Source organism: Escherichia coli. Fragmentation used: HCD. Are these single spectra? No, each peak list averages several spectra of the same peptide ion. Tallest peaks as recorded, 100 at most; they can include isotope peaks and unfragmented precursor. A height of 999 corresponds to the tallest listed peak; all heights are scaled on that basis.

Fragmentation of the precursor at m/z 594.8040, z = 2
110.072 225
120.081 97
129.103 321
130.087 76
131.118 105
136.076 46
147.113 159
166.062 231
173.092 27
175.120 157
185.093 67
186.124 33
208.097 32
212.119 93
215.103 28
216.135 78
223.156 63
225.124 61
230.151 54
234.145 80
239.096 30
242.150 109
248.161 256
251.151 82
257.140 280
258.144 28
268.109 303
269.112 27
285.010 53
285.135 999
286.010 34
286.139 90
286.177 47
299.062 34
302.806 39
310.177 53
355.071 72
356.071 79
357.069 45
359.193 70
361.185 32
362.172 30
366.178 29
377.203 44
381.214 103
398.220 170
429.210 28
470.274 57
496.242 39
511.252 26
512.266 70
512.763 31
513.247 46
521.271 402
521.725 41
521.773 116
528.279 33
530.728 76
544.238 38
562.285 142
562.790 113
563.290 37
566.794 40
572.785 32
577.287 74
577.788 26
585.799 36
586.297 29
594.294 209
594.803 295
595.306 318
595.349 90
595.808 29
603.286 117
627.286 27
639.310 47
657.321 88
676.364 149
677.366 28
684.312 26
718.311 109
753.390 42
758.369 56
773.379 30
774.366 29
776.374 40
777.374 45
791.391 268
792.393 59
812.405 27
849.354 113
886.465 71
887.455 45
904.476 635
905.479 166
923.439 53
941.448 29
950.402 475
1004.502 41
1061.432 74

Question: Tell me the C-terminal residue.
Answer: Lysine (K).

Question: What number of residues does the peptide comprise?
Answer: It has 10 residues.

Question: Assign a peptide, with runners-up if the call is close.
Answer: {"FHLDNGKETK": "99%"}

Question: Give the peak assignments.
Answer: 110.072 (Imm-H), 120.081 (Imm-F), 129.103 (y1-H2O), 130.087 (y1-NH3), 147.113 (y1), 186.124 (GK internal), 223.156 (HL-CO internal), 230.151 (y2-H2O), 248.161 (y2), 251.151 (HL internal), 257.140 (a2), 258.144 (KE internal), 285.135 (b2), 286.139 (b2 M+1), 359.193 (y3-H2O), 366.178 (HLD internal), 377.203 (y3), 398.220 (b3), 429.210 (NGKE internal), 512.266 (y9-H2O^2), 512.763 (y9-H2O^2 M+1), 513.247 (b4), 521.271 (y9^2), 521.773 (y9^2 M+1), 585.799 (precursor-H2O^2), 586.297 (precursor-H2O^2 M+1), 594.803 (precursor^2), 595.306 (precursor^2 M+1), 595.808 (precursor^2 M+2), 627.286 (b5), 676.364 (y6), 677.366 (y6 M+1), 684.312 (b6), 773.379 (y7-H2O), 774.366 (y7-NH3), 791.391 (y7), 792.393 (y7 M+1), 812.405 (b7), 886.465 (y8-H2O), 887.455 (y8-NH3), 904.476 (y8), 905.479 (y8 M+1), 923.439 (b8-H2O), 941.448 (b8)

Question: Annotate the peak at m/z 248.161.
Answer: m/z 248.161 is identified as y2, representing the last 2 residues (TK), charge 1+.

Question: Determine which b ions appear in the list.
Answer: b2, b3, b4, b5, b6, b7 and b8.

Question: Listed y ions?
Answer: y1, y2, y3, y6, y7, y8 and y9.

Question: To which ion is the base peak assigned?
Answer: The m/z 285.135 peak is b2, meaning the first 2 residues (FH), charge 1+.